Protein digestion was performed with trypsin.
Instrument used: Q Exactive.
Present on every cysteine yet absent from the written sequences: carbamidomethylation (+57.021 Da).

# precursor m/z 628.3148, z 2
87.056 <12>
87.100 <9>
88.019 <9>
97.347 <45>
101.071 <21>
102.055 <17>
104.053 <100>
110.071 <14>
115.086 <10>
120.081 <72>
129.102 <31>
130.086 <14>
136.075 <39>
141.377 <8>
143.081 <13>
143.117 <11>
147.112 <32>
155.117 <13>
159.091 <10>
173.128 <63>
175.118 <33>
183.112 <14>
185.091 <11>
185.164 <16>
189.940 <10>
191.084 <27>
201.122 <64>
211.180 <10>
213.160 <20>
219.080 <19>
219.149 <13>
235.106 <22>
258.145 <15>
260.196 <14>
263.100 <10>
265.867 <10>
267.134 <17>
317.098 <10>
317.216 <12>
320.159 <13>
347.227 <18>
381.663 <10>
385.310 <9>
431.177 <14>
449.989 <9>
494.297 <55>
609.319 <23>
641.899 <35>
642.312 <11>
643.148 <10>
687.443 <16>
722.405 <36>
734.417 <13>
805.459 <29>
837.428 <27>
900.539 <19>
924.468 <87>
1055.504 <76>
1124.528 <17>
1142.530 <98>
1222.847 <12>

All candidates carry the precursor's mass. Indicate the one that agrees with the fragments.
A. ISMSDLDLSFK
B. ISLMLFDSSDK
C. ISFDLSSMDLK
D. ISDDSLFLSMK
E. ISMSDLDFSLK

E

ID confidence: 99%
Annotated peaks:
147.112 → y(1) +K
260.196 → y(2) +L
347.227 → y(3) +S
494.297 → y(4) +F
609.319 → y(5) +D
722.405 → y(6) +L
837.428 → y(7) +D
924.468 → y(8) +S
1055.504 → y(9) +M
1142.530 → y(10) +S
201.122 → b(2) +IS
129.102 → y(1)-H2O
130.086 → y(1)-NH3
1124.528 → y(10)-H2O
183.112 → b(2)-H2O
173.128 → a(2)
191.084 → SM-CO internal
219.080 → SM internal
235.106 → FS internal
263.100 → DF internal
431.177 → SDLD internal
104.053 → Imm-M
120.081 → Imm-F